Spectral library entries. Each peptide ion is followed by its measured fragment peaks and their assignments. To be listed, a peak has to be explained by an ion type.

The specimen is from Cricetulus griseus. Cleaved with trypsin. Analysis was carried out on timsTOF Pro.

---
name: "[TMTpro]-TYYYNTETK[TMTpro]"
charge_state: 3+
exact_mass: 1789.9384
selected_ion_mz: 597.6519
peakList:
  136.076: 100  # imm Y
  569.323: 26  # b2+
  732.389: 25  # b3+
  552.366: 12  # y2+
  704.392: 10  # a3+
  406.261: 9  # b1+
  895.450: 7  # b4+
  451.320: 6  # y1+
  541.329: 5  # a2+
  681.410: 4  # y3+
  551.314: 4  # b2-H2O+
  663.389: 3  # y3-H2O+
  867.453: 3  # a4+
  379.163: 2  # YNT internal
  534.361: 2  # y2-H2O+
  879.479: 1  # y5-NH3+
  764.439: 1  # y4-H2O+
  782.451: 1  # y4+
Confidence: 99%